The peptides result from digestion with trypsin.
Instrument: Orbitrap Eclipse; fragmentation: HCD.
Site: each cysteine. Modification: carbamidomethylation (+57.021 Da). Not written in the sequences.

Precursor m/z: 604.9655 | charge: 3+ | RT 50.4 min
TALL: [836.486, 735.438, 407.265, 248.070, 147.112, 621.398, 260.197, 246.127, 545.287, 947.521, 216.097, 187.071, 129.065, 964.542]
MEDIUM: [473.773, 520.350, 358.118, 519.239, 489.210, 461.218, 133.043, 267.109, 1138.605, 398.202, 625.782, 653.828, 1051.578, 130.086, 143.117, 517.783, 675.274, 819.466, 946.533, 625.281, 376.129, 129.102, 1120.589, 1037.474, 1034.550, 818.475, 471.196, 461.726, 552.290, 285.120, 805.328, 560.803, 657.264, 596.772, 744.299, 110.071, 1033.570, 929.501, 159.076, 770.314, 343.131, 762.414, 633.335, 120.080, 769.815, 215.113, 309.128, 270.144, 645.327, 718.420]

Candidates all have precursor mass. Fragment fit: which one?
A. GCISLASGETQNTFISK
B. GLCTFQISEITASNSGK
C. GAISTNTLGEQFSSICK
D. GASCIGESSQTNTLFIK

D - GASCIGESSQTNTLFIK. b and y ions matched to peaks: 1 for A, 1 for B, 3 for C and 15 for D.

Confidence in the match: near certain, 99%
Fragment ions: 147.11 [y1+], 260.20 [y2+], 407.27 [y3+], 520.35 [y4+], 621.40 [y5+], 735.44 [y6+], 836.49 [y7+], 964.54 [y8+], 1051.58 [y9+], 1138.61 [y10+], 129.07 [b2+], 216.10 [b3+], 376.13 [b4+], 489.21 [b5+], 675.27 [b7+], 129.10 [y1-H2O+], 130.09 [y1-NH3+], 718.42 [y6-NH3+], 818.48 [y7-H2O+], 819.47 [y7-NH3+], 946.53 [y8-H2O+], 947.52 [y8-NH3+], 473.77 [y8-H2O++], 1033.57 [y9-H2O+], 1034.55 [y9-NH3+], 517.78 [y9-NH3++], 1120.59 [y10-H2O+], 560.80 [y10-H2O++], 653.83 [y12-H2O++], 358.12 [b4-H2O+], 471.20 [b5-H2O+], 657.26 [b7-H2O+], 744.30 [b8-H2O+], 461.22 [a5+], 159.08 [int. AS], 187.07 [int. GE], 248.07 [int. SC], 120.08 [Imm-F], 133.04 [Imm-C(cam)]